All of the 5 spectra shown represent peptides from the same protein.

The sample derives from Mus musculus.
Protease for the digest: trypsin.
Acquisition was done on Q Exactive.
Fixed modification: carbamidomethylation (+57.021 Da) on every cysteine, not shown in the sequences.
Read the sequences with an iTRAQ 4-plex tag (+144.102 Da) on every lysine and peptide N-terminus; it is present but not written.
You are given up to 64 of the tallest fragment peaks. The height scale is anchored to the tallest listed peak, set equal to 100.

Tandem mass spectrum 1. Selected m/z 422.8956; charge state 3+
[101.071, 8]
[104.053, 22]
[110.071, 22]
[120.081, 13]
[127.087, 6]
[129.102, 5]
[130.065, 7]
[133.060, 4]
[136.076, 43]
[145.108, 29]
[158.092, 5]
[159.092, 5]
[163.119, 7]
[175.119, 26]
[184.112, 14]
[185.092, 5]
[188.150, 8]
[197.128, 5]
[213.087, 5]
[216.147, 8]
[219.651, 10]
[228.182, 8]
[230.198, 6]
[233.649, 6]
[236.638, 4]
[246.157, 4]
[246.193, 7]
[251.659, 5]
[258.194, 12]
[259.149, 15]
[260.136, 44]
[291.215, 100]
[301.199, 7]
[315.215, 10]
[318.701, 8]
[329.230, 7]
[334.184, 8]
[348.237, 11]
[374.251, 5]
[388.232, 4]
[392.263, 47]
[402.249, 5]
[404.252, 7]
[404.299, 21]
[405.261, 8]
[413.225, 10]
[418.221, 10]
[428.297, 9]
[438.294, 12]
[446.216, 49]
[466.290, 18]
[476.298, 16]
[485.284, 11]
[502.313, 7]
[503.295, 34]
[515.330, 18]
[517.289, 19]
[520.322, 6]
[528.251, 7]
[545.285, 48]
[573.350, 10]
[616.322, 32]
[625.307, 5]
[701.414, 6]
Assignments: [(291.22, "y1"), (392.26, "y2"), (520.32, "y3"), (260.14, "b1"), (446.22, "b2"), (545.29, "b3"), (616.32, "b4"), (374.25, "y2-18"), (502.31, "y3-18"), (503.30, "y3-17"), (251.66, "y3-18^2"), (418.22, "a2"), (517.29, "a3"), (101.07, "immonium Q"), (104.05, "immonium M"), (159.09, "immonium W"), (145.11, "tag ion")]
Best match: DWVAMQTK (99%)

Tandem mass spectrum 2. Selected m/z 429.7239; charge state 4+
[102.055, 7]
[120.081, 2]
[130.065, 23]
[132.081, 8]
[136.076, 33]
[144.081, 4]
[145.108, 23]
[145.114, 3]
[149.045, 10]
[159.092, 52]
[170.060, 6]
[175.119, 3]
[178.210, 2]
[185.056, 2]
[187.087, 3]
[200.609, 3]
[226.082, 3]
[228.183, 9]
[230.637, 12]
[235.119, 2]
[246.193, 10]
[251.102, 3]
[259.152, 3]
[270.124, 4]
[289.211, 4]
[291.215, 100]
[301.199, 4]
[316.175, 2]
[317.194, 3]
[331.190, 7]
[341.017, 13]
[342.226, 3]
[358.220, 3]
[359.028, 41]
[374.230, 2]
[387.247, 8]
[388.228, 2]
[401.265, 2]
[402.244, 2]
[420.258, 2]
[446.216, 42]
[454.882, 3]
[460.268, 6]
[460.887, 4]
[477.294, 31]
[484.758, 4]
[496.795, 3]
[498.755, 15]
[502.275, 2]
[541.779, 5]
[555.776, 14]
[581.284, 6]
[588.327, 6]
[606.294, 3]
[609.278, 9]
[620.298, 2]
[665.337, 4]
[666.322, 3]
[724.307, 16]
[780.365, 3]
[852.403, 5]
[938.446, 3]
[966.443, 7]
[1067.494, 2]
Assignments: [(291.22, "y1"), (477.29, "y2"), (496.80, "y5^2"), (331.19, "b1"), (446.22, "b2"), (609.28, "b3"), (724.31, "b4"), (498.76, "b5^2"), (555.78, "b6^2"), (620.30, "b7^2"), (460.27, "y2-17"), (230.64, "y2-17^2"), (588.33, "y3-18"), (581.28, "a3"), (387.25, "int. KN"), (502.28, "int. DKN"), (665.34, "int. YDKN"), (666.32, "int. DYDK"), (102.06, "immonium E"), (136.08, "immonium Y"), (159.09, "immonium W"), (145.11, "tag ion")]
Best match: WDYDKNEWK (99%)

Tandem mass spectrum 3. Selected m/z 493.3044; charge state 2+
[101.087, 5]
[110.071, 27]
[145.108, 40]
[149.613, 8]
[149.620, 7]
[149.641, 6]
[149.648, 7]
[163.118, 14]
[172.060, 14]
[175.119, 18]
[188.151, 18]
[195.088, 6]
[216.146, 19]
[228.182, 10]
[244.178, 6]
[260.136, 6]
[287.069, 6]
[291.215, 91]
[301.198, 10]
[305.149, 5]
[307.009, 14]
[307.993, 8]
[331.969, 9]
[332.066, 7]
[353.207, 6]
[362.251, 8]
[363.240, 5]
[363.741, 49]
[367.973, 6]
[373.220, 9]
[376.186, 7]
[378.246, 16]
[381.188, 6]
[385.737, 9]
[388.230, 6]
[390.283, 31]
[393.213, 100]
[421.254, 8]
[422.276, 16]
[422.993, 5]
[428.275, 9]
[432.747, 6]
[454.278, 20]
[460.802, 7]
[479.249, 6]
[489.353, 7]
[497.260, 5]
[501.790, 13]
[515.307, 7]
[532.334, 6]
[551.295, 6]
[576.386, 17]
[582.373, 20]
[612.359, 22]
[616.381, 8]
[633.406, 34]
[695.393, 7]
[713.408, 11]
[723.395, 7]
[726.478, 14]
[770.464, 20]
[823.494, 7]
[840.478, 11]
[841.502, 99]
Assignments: [(291.22, "y1"), (390.28, "y2"), (489.35, "y3"), (576.39, "y4"), (633.41, "y5"), (770.46, "y6"), (385.74, "y6^2"), (216.15, "b1"), (353.21, "b2"), (497.26, "b4"), (695.39, "b6"), (616.38, "y5-17"), (479.25, "b4-18"), (188.15, "a1"), (381.19, "int. HGSV"), (110.07, "immonium H"), (145.11, "tag ion")]
Best match: AHGSVVK (99%)

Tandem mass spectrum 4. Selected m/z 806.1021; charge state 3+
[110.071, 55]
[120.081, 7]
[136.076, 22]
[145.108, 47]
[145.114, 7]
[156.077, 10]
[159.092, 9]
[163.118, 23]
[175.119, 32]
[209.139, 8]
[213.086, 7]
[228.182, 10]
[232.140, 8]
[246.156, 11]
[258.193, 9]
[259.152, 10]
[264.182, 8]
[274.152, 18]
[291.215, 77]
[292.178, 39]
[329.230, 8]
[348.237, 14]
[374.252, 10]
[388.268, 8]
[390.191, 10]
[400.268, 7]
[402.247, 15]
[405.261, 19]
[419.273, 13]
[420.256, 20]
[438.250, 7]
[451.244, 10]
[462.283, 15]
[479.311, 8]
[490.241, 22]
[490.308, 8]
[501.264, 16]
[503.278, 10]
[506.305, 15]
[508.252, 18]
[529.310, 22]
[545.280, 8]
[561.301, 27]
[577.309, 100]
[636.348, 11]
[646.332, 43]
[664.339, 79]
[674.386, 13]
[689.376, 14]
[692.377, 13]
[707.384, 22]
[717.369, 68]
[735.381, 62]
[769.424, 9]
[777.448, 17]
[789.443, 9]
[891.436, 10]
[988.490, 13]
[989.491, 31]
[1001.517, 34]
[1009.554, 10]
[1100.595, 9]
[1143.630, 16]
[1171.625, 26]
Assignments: [(291.22, "y1"), (419.27, "y2"), (506.31, "y3"), (777.45, "y6"), (1009.55, "y8"), (789.44, "b5"), (1001.52, "b7"), (501.26, "b7^2"), (1100.60, "b8"), (1171.63, "b9"), (402.25, "y2-17"), (577.31, "b9-18^2"), (646.33, "b10-17^2"), (1143.63, "a9"), (110.07, "immonium H"), (136.08, "immonium Y"), (145.11, "tag ion")]
Best match: RDYPLPDVAHVTMLSASQK (99%)

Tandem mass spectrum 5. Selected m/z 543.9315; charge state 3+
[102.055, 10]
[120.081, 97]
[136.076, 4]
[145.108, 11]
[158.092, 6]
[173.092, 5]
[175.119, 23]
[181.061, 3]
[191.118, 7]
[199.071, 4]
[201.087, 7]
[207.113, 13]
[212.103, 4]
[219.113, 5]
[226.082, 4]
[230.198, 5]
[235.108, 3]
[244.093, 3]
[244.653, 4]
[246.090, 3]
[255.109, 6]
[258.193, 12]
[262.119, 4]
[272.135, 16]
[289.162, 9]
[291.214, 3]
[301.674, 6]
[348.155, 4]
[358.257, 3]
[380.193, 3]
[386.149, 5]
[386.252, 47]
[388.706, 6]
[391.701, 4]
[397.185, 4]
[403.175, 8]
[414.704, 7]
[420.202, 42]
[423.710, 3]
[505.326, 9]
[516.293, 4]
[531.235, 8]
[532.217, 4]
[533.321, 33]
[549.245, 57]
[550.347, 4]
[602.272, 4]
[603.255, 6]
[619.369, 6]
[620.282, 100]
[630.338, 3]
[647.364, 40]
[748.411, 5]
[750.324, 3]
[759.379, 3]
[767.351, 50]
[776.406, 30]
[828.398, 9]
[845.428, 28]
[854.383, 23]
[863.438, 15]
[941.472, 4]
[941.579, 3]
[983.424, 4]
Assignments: [(175.12, "y1"), (289.16, "y2"), (420.20, "y3"), (549.25, "y4"), (620.28, "y5"), (767.35, "y6"), (854.38, "y7"), (983.42, "y8"), (258.19, "b1"), (386.25, "b2"), (533.32, "b3"), (647.36, "b4"), (776.41, "b5"), (863.44, "b6"), (158.09, "y1-17"), (272.14, "y2-17"), (403.18, "y3-17"), (531.24, "y4-18"), (532.22, "y4-17"), (602.27, "y5-18"), (603.26, "y5-17"), (750.32, "y6-17"), (516.29, "b3-17"), (630.34, "b4-17"), (759.38, "b5-17"), (845.43, "b6-18"), (230.20, "a1"), (358.26, "a2"), (505.33, "a3"), (619.37, "a4"), (748.41, "a5"), (173.09, "int. AE-28"), (191.12, "int. FA-28"), (201.09, "int. AE"), (207.11, "int. SF-28"), (219.11, "int. FA"), (226.08, "int. NE-18"), (235.11, "int. SF"), (244.09, "int. NE"), (246.09, "int. MN"), (262.12, "int. FN"), (348.16, "int. FAE"), (102.06, "immonium E"), (120.08, "immonium F"), (145.11, "tag ion")]
Best match: IQFNESFAEMNR (99%)

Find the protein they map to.
Cytochrome c oxidase subunit 4 isoform 1, mitochondrial (Cox4i1, P19783).

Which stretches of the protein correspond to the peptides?
AHGSVVK (23-29), RDYPLPDVAHVTMLSASQK (42-60), IQFNESFAEMNR (84-95), DWVAMQTK (136-143), WDYDKNEWK (160-168).

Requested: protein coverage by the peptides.
The sequence coverage is 55 of 169 residues, equal to 33%.